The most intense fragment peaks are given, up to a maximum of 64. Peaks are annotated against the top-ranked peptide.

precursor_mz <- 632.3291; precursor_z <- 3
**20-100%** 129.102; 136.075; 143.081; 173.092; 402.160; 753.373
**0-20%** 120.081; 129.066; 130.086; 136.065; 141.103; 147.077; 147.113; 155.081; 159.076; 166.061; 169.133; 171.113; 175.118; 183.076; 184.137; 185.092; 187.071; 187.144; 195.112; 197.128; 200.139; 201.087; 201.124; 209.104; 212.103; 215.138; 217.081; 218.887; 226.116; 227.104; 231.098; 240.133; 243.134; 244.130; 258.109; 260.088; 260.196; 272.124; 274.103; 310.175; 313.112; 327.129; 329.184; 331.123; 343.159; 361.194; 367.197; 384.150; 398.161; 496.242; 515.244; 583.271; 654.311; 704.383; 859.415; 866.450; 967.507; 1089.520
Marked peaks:
147.113 y1+ +K
310.175 y2+ +Y
367.197 y3+ +G
496.242 y4+ +E
583.271 y5+ +S
654.311 y6+ +A
753.373 y7+ +V
866.450 y8+ +I
967.507 y9+ +T
143.081 b2+ +AA
272.124 b3+ +E
343.159 b4+ +A
129.102 y1-H2O+
130.086 y1-NH3+
147.077 y2-NH3++
244.130 a3+
274.103 int. SEG
329.184 int. EAK
136.075 Imm-Y
ID: AAEAKAEKETIVASEGYK, confident, 99%
Theoretical neutral mass: 1893.9684 Da | Precursor mass error: -1.5 ppm | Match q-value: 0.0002 | Precursor neutral mass: 1893.965 Da | Stretches of unproven order: K5-E9

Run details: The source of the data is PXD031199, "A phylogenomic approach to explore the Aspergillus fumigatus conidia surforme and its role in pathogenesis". Proteins were subjected to digestion with trypsin. Note that the instrument was Q Exactive HF.